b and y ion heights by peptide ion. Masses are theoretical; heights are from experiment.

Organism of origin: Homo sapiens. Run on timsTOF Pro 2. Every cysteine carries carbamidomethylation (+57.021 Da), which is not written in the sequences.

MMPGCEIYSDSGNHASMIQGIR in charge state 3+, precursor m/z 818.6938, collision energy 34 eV
263.088	64	b2
635.820	100	y12 2+
693.333	65	y13 2+
717.408	12	y6
736.849	66	y14 2+
804.440	57	y7
818.381	61	y15 2+
869.337	30	b16 2+
874.923	66	y16 2+
875.477	17	y8
1047.970	72	y19 2+
1096.497	72	y20 2+

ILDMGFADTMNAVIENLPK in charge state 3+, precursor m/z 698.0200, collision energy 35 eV
442.266	82	y8 2+
600.335	41	y5
677.333	56	b6
713.419	100	y6
748.370	96	b7
812.488	90	y7
883.525	49	y8
964.444	48	b9
997.568	77	y9

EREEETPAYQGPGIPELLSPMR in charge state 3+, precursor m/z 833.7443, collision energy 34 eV
403.212	47	y3
436.193	82	b7 2+
471.758	77	y8 2+
490.244	47	y4
553.243	58	b9 2+
603.328	22	y5
605.337	58	y11 2+
633.847	35	y12 2+
645.784	53	b11 2+
673.279	32	b5
694.310	47	b12 2+
697.877	48	y13 2+
716.412	28	y6
722.821	63	b13 2+
774.326	43	b6
779.363	52	b14 2+
779.408	74	y14 2+
845.455	48	y7
863.453	42	y16 2+
942.416	54	b8
942.508	100	y8
1005.494	54	b18 2+
1105.480	42	b9
1233.538	18	b10
1290.560	34	b11
1444.634	27	b13
1557.718	23	b14

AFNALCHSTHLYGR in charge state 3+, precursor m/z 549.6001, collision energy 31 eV
395.204	66	y3
404.193	52	b4
451.203	39	b8 2+
485.746	62	y8 2+
508.288	20	y4
565.762	77	y9 2+
622.304	31	y10 2+
645.347	81	y5
657.822	70	y11 2+
714.844	100	y12 2+
746.394	41	y6
788.378	5	y13 2+
833.426	52	y7
970.485	66	y8
1130.516	5	y9

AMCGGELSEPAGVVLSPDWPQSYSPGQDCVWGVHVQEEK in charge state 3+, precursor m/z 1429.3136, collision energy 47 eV
606.201	80	b6
719.285	94	b7
806.317	46	b8
925.474	74	y8
935.360	100	b9
1111.553	80	y9
1165.529	86	y20 2+
1676.291	69	y30 2+

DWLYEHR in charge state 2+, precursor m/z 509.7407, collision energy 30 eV
302.114	74	b2
312.178	78	y2
441.220	83	y3
604.284	64	y4
717.368	100	y5
903.447	80	y6

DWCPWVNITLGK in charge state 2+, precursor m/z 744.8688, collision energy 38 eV
302.114	76	b2
317.218	29	y3
418.266	39	y4
462.144	42	b3
531.350	31	y5
645.393	36	y6
744.461	42	y7
745.276	29	b5
930.541	45	y8
1027.594	100	y9
1071.472	10	b8
1172.519	29	b9
1187.624	54	y10

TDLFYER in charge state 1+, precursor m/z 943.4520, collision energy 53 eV
330.166	82	b3
467.225	100	y3
614.293	56	y4
727.377	89	y5
769.340	51	b6

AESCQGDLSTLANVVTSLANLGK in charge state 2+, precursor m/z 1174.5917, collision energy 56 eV
431.261	91	y4
502.298	72	y5
576.208	58	b5
615.382	66	y6
702.414	63	y7
748.257	60	b7
803.462	50	y8
861.341	77	b8
902.531	57	y9
948.373	43	b9
1115.642	100	y11
1162.505	87	b11
1186.679	64	y12
1233.542	81	b12
1299.763	19	y13
1446.653	86	b14

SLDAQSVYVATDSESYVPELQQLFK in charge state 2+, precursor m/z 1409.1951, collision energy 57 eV
515.246	49	b5
663.382	60	y5
701.346	43	b7
776.466	71	y6
864.410	50	b8
963.478	38	b9
1002.562	100	y8
1135.563	64	b11
1337.622	81	b13
1351.726	48	y11
1480.768	42	y12

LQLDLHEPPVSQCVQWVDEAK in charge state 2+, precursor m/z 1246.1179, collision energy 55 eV
347.193	34	y3
561.288	47	y5
583.345	30	b5
849.446	49	b7
875.426	100	y7
1142.620	43	b10

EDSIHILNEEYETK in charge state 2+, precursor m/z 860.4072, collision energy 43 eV
248.160	87	y2
332.109	78	b3
377.203	57	y3
445.193	88	b4
540.266	69	y4
582.252	92	b5
669.309	72	y5
695.336	87	b6
798.352	49	y6
808.420	100	b7
912.395	47	y7
922.463	43	b8
1025.479	51	y8
1051.505	32	b9
1138.563	46	y9
1180.548	57	b10
1275.622	45	y10
1472.654	41	b12

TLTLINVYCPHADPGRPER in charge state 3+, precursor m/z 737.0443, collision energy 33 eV
316.187	87	b3
429.271	61	b4
566.286	97	y10 2+
646.302	62	y11 2+
711.390	44	y6
777.368	98	y13 2+
834.389	100	y14 2+
890.931	79	y15 2+
918.529	31	b8
947.473	53	y16 2+
997.997	65	y17 2+
1034.513	45	y9
1498.736	48	b13